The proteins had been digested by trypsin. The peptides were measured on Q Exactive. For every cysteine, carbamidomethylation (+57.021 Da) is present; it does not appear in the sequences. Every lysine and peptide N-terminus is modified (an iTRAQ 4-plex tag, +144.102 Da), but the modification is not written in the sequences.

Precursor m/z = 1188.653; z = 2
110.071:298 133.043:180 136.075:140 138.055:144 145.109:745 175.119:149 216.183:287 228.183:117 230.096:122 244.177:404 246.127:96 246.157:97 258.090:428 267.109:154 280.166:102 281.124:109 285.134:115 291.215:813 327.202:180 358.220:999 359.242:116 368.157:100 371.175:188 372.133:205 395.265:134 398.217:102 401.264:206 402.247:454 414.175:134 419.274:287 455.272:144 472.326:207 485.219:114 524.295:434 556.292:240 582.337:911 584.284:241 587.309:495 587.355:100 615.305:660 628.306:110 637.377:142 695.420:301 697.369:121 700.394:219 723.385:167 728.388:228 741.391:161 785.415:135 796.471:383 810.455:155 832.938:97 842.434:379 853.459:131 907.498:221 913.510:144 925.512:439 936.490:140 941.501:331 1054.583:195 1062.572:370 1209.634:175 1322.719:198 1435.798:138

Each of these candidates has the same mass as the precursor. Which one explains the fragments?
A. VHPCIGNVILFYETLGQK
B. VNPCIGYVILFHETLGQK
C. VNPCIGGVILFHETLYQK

Candidate C.

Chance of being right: 99%
What each peak is:
m/z 291.215: y1
m/z 419.274: y2
m/z 582.337: y3
m/z 695.420: y4
m/z 796.471: y5
m/z 925.512: y6
m/z 1062.572: y7
m/z 1209.634: y8
m/z 1322.719: y9
m/z 1435.798: y10
m/z 244.177: b1
m/z 358.220: b2
m/z 455.272: b3
m/z 615.305: b4
m/z 728.388: b5
m/z 785.415: b6
m/z 842.434: b7
m/z 941.501: b8
m/z 1054.583: b9
m/z 401.264: y2-H2O
m/z 402.247: y2-NH3
m/z 907.498: y6-H2O
m/z 832.938: b14-NH3++
m/z 216.183: a1
m/z 587.309: a4
m/z 700.394: a5
m/z 913.510: a8
m/z 230.096: int(PC-CO)
m/z 258.090: int(PC)
m/z 267.109: int(HE)
m/z 285.134: int(FH)
m/z 327.202: int(IGGV)
m/z 368.157: int(HET)
m/z 371.175: int(PCI)
m/z 372.133: int(NPC)
m/z 398.217: int(LFH)
m/z 414.175: int(FHE)
m/z 485.219: int(NPCI)
m/z 584.284: int(PCIGGV)
m/z 110.071: immonium H
m/z 133.043: immonium C(cam)
m/z 136.075: immonium Y
m/z 145.109: whole tag